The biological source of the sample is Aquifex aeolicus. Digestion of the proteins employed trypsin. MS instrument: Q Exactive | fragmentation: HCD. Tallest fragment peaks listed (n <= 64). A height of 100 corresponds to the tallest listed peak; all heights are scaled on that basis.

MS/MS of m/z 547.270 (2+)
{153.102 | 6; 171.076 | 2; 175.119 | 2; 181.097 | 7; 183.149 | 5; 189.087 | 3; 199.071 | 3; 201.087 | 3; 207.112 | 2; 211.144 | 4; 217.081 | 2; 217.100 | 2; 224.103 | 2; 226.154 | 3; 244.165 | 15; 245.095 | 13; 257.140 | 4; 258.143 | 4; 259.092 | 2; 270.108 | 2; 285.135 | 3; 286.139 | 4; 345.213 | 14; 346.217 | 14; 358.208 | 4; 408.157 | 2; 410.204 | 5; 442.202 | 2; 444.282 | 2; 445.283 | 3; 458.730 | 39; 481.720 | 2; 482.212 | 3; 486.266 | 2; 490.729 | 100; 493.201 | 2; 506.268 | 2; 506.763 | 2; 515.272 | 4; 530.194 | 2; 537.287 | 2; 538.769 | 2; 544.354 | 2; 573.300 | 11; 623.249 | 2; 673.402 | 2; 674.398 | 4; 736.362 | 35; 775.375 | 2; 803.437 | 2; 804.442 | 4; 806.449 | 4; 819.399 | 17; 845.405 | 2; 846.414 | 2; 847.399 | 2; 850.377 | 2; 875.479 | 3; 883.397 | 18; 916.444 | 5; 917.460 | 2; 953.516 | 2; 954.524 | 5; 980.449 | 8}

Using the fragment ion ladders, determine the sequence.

For precursor m/z 547.270 and charge 2+: neutral mass 1092.525 Da.

y series, C-terminal end first, starting from the mass of water plus a proton (19.018):
y2 244.165: +225.147 = a gap that could be K + P
y3 358.208: +114.043 = N
y4 486.266: +128.058 = Q
y5 573.300: +87.034 = S
y6 736.362: +163.062 = Y
y7 883.397: +147.035 = M(+15.99)
y8 980.449: +97.052 = P
The whole peptide (MH+) lies 113.08 above the last y ion, matching L/I

The b series goes from the N-terminus, and its starting value is a proton (1.007):
b2 211.144: +210.137 = a gap that could be L/I + P
b? 850.377: +639.233 = an unread stretch
From the final b ion to the full peptide (MH+, water subtracted): 225.15 = a gap that could be K + P

Result: LPM[+15.9949]YSQN[225.147], incomplete where a mass is shown. L stands for leucine or isoleucine, which have the same mass.

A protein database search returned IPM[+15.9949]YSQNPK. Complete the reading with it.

PK accounts for the 225.147 gap (calc. 225.148).
Its calculated mass is 1092.527 Da, and the precursor gives 1092.525.

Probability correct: 99%
Assignments:
| m/z | ion |
|---|---|
| 490.729 | y8 2+ |
| 458.730 | y8-CH4SO 2+ |
| 736.362 | y6 |
| 883.397 | y7 |
| 819.399 | y7-CH4SO |
| 244.165 | y2 |
| 245.095 | internal-PM[+15.9949] |
| 573.300 | y5 |
| 980.449 | y8 |
| 183.149 | a2 |
| 410.204 | y7-CH4SO 2+ |
| 358.208 | y3 |
| 515.272 | precursor-CH4SO 2+ |
| 211.144 | b2 |
| 226.154 | y2-H2O |
| 482.212 | y8-NH3 2+ |
| 442.202 | y7 2+ |
| 408.157 | internal-PM[+15.9949]Y |
| 850.377 | b7 |
| 486.266 | y4 |
| 493.201 | internal-YSQN |
| 623.249 | internal-PM[+15.9949]YSQ |
| 217.100 | internal-PM[+15.9949]-CO |
| 481.720 | y8-H2O 2+ |